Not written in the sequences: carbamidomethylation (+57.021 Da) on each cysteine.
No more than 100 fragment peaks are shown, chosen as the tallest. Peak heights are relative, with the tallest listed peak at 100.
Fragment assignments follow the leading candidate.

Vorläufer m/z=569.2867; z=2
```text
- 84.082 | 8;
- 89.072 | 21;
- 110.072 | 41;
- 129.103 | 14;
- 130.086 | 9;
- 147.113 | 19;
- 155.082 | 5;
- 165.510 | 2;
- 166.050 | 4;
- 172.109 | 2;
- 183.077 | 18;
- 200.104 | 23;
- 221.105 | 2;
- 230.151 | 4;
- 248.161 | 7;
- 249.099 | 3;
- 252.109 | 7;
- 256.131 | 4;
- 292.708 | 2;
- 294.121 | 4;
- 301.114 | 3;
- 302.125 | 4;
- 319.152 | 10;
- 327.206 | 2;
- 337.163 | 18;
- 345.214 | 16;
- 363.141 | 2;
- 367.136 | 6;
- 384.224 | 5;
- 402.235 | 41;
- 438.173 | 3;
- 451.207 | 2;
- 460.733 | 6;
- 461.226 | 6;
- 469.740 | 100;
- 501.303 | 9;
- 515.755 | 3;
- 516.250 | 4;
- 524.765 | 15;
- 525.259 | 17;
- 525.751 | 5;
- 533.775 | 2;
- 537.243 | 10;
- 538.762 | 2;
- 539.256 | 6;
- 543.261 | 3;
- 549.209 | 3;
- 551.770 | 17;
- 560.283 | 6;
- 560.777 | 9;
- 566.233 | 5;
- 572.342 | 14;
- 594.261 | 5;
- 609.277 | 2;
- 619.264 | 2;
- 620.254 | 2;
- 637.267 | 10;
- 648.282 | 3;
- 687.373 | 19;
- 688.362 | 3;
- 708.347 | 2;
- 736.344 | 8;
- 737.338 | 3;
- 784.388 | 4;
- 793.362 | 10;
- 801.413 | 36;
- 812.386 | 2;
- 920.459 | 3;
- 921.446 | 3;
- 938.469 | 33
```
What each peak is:
147.113 y(1) +K
248.161 y(2) +T
345.214 y(3) +P
402.235 y(4) +G
501.303 y(5) +V
572.342 y(6) +A
687.373 y(7) +D
801.413 y(8) +N
938.469 y(9) +H
469.740 y(9)++
200.104 b(2) +AQ
337.163 b(3) +H
451.207 b(4) +N
566.233 b(5) +D
637.267 b(6) +A
736.344 b(7) +V
793.362 b(8) +G
129.103 y(1)-H2O
130.086 y(1)-NH3
230.151 y(2)-H2O
327.206 y(3)-H2O
384.224 y(4)-H2O
784.388 y(8)-NH3
920.459 y(9)-H2O
921.446 y(9)-NH3
460.733 y(9)-H2O++
461.226 y(9)-NH3++
524.765 y(10)-H2O++
525.259 y(10)-NH3++
183.077 b(2)-NH3
319.152 b(3)-H2O
549.209 b(5)-NH3
619.264 b(6)-H2O
172.109 a(2)
609.277 a(6)
708.347 a(7)
560.283 prec-H2O++
560.777 prec-NH3++
155.082 internal-GP
252.109 internal-HN
256.131 internal-GPT
301.114 internal-NDA
367.136 internal-HND
438.173 internal-HNDA
84.082 immonium K-NH3
110.072 immonium H
Candidate sequences:
* AQHNDAVGPTK, confident, 99%
Modified residues: none | Theoretical neutral mass: 1136.5574 Da | Mass error: +1.2 ppm | Explained intensity: 84% | Backbone bonds with an ion: 9 of 10 | Protein match: NAD-specific glutamate dehydrogenase (gluD, Q99VD0) | Protein's organism: Staphylococcus aureus | Order not fixed by the main ion series: A1-Q2

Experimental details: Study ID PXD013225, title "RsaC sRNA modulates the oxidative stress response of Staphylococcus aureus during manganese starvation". Taxon: Staphylococcus aureus. Sample details: material: cytoplasmic proteins; method: label-free nanoLC-MS/MS. The protein sample was treated with trypsin for digestion.